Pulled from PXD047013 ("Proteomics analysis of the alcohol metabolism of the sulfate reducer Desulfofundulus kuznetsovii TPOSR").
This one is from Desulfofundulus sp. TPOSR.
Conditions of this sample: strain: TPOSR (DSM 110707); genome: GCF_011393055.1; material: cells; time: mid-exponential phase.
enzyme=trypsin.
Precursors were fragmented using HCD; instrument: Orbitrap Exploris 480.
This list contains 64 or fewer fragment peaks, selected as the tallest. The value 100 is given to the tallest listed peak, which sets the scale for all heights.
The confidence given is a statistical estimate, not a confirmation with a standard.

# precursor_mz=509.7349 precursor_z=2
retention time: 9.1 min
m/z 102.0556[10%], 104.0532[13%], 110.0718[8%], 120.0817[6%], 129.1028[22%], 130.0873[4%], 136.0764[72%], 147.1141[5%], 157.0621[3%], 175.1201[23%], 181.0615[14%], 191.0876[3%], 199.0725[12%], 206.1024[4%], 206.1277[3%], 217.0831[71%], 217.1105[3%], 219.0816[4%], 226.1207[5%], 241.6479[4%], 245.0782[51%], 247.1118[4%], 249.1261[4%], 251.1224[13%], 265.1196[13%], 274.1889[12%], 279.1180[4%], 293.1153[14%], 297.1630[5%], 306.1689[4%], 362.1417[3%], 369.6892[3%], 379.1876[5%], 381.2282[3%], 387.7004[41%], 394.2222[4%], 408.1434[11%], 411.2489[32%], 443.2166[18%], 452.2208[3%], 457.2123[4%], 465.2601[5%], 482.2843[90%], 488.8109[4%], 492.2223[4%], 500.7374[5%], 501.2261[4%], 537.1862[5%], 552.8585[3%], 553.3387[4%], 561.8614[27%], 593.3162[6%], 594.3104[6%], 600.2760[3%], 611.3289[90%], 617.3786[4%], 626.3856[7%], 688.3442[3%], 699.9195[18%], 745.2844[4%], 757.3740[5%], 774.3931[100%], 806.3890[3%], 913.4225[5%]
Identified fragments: y1 +R 175.1201 | y2 +V 274.1889 | y3 +H 411.2489 | y4 +A 482.2843 | y4 2+ 241.6479 | y5 +E 611.3289 | y5 2+ 306.1689 | y6 +Y 774.3931 | y6 2+ 387.7004 | y7 2+ +E 452.2208 | b2 +DE 245.0782 | b3 +Y 408.1434 | b4 +E 537.1862 | b6 +AH 745.2844 | y3-NH3 394.2222 | y4-NH3 465.2601 | y5-H2O 593.3162 | y5-H2O 2+ 297.1630 | y6-NH3 757.3740 | y6-NH3 2+ 379.1876 | y7-H2O 2+ 443.2166 | a2 217.0831 | prec-NH3 2+ 501.2261 | int(EY-CO) 265.1196 | int(EY) 293.1153 | immonium E 102.0556 | immonium H 110.0718 | immonium Y 136.0764
Hits:
  DEYEAHVR (confident, 99%)
Modified residues: none | Precursor error: +3.6 ppm | Explained intensity: 75% | Cleavages seen: 7 of 7 | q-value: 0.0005 | Measured neutral mass: 1017.455 Da